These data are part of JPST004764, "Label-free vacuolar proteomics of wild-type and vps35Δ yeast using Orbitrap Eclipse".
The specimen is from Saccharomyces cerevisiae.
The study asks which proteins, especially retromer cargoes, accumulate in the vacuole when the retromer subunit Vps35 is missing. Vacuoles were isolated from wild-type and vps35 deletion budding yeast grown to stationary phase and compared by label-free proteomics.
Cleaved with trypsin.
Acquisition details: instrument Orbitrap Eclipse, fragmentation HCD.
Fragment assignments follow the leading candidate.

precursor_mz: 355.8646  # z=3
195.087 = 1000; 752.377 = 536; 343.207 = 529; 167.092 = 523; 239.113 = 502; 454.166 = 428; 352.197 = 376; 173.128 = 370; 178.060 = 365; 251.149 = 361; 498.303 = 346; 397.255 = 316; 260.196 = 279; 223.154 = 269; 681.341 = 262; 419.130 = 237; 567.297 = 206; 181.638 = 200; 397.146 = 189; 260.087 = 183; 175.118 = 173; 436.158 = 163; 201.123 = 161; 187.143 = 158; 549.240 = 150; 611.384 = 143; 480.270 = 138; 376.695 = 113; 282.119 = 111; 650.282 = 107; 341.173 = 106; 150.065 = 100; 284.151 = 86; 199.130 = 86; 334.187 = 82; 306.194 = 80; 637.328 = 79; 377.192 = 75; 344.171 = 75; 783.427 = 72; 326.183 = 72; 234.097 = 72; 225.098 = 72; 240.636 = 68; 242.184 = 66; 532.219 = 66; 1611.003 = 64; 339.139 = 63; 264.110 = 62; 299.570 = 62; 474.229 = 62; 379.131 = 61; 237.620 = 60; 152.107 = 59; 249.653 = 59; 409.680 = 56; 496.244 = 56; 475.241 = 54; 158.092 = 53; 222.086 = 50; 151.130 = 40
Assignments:
y1 +R 175.12
y3 +PA 343.21
y4 +H 480.27
y4²⁺ 240.64
y5 +S 567.30
y5²⁺ 284.15
y6 +N 681.34
y6²⁺ 341.17
y7 +A 752.38
y7²⁺ 376.70
y1-NH3 158.09
y3-NH3 326.18
a2 187.14
int. NSH 339.14
First choice: LTVANSHPAR
Certainty: very strong
Molecular formula: C45H76N16O14; Calculated monoisotopic mass: 1064.5727 Da; Share of listed intensity explained: 23%; Bonds covered: 6 of 9; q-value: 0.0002; Protein match: Vacuolar calcium ion transporter (VCX1, Q99385); Measured neutral mass: 1064.572 Da; Stretches of unproven order: L1-V3, P8-A9